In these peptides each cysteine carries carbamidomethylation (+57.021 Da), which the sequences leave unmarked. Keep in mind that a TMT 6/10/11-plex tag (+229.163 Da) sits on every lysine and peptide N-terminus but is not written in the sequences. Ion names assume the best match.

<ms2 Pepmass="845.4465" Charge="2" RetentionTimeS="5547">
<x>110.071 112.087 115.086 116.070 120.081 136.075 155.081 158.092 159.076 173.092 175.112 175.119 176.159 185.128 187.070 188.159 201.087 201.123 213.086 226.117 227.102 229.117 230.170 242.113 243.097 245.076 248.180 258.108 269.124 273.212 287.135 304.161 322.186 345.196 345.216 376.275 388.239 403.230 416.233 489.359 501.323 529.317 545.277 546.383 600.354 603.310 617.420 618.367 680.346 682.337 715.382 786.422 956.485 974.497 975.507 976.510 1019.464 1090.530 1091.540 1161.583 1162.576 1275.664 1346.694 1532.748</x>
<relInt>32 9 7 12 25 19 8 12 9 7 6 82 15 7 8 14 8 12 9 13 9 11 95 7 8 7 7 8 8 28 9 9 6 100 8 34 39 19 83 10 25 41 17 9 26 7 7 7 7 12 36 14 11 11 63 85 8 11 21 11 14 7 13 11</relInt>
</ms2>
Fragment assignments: b1+ (345.196) | whole tag (230.170) | b2+ (416.233) | y1+ (175.119) | y9+ (975.507) | b3+ (529.317) | a2+ (388.239) | b5+ (715.382) | b4+ (600.354) | a3+ (501.323) | y3+ (403.230) | b6+ (786.422) | y1-NH3+ (158.092) | int. EV-CO (201.123) | int. EV (229.117) | b8+ (974.497) | b8-H2O+ (956.485) | y10+ (1090.530) | immonium R-NH3 (112.087) | y2+ (304.161) | int. AS (159.076) | y2-NH3+ (287.135) | int. AE (201.087) | int. AN[+0.9840] (187.070) | int. AN[+0.9840]A (258.108) | int. AI (185.128) | int. AE-CO (173.092) | y5+ (603.310)
Best candidate: N[+0.9840]AIAN[+0.9840]ASTLAEVER
Conf.: very strong
Modified residues: deamidation on N1 and deamidation on N5; Monoisotopic mass: 1688.8784 Da; Intensity explained: 60%; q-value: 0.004; From protein: U2 small nuclear ribonucleoprotein A' (SNRPA1, P09661); Precursor neutral mass: 1688.878 Da; Order taken from the database: S7-T8, A10-E11

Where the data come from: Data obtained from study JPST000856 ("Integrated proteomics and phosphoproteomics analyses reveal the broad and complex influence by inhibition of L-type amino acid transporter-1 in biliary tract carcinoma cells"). The sample is from Homo sapiens. Sample details: strain: KKU-100; material: biliary tract cancer cells; extract: whole proteome. For digestion, trypsin was used. Instrument of acquisition: Q Exactive.